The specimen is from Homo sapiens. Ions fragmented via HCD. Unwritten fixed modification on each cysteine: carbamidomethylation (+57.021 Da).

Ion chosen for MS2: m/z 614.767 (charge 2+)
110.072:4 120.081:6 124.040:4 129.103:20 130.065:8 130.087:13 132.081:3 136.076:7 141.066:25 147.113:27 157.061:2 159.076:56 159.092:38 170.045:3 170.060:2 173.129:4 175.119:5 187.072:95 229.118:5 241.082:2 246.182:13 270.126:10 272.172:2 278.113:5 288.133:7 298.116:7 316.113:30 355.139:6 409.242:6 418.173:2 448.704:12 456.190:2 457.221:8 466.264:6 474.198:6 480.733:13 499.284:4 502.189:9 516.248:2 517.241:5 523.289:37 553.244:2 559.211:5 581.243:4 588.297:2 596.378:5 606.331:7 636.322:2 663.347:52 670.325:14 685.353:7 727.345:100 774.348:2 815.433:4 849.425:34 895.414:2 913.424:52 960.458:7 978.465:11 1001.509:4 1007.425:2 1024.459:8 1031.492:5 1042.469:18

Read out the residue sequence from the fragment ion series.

Since the precursor at m/z 614.767 has charge 2+, its neutral mass is 1227.519 Da.

The y ladder begins at 19.018 (water plus a proton) and is read from the C-terminus:
y1 147.113: +128.095 = K
y2 246.182: +99.069 = V
y3 409.242: +163.060 = Y
y4 466.264: +57.022 = G
y5 523.289: +57.025 = G
y6 670.325: +147.036 = M(+15.99)
y7 727.345: +57.020 = G
y8 913.424: +186.079 = W
y9 1042.469: +129.045 = E
Gap between the last y ion and the whole peptide (MH+): 186.06 = a gap that may be A + D, or E + G (this step gives no order)

Start at 1.007 (a proton) and follow the b series from the N-terminus:
b? 187.072: +186.065 = a gap that may be W, or A + D, or E + G (this step gives no order)
b? 316.113: +129.041 = E
b? 502.189: +186.076 = W
b? 559.211: +57.022 = G

Result: <186.065>EWGM[Oxidation]GGYVK, incomplete where a mass is shown.

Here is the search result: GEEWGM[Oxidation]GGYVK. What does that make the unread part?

GE accounts for the 186.065 gap (calc. 186.064).
The peptide's calculated mass is 1227.523 Da.

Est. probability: 99%
Ions assigned:
  727.345 y7
  187.072 b2
  159.076 a2
  663.347 y7-CH4SO
  913.424 y8
  159.092 imm W
  523.289 y5
  849.425 y8-CH4SO
  316.113 b3
  147.113 y1
  129.103 y1-H2O
  1042.469 y9
  670.325 y6
  246.182 y2
  130.087 y1-NH3
  448.704 y8-NH3(2+)
  978.465 y9-CH4SO
  502.189 b4
  457.221 y8(2+)
  1024.459 y9-H2O
  136.076 imm Y
  466.264 y4
  409.242 y3
  474.198 a4
  559.211 b5
  278.113 internal GGY